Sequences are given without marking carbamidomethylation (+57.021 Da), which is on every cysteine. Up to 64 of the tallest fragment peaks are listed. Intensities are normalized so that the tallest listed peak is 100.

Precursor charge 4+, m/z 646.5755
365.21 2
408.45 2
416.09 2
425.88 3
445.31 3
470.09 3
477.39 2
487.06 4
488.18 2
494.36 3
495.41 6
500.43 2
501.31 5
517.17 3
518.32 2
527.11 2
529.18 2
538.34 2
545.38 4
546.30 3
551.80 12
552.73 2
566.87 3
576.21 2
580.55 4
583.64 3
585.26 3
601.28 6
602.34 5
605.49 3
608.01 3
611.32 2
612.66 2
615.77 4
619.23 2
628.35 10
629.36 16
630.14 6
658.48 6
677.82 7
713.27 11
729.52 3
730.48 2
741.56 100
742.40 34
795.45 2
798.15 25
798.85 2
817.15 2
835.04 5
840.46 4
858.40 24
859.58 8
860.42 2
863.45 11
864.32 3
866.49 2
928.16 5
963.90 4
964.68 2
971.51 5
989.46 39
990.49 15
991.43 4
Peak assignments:
m/z 494.36: y4
m/z 866.49: y8
m/z 713.27: y13^2
m/z 741.56: y14^2 +G
m/z 798.15: y15^2 +L
m/z 863.45: y16^2 +M
m/z 545.38: b6
m/z 658.48: b7 +L
m/z 729.52: b8 +A
m/z 858.40: b9 +E
m/z 989.46: b10 +M
m/z 551.80: b11^2 +L
m/z 990.49: b10+i
Call: VTSEGALAEMLGADLQMLSGDPHLK
Certainty: strong, 90%
PTMs: none | Matched intensity: 54% | Bonds covered: 9 of 24 | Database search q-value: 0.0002

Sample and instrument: The analysed material came from Rattus norvegicus. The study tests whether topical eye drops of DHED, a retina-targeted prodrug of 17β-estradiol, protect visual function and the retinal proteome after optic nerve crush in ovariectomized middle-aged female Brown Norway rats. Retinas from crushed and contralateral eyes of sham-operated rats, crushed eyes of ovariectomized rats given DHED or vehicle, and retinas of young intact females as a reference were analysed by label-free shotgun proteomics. Sample details: strain: Brown Norway; material: retina. The protease used was trypsin. These spectra were measured on LTQ Orbitrap Velos. Fragment m/z values are accurate only to about 0.5.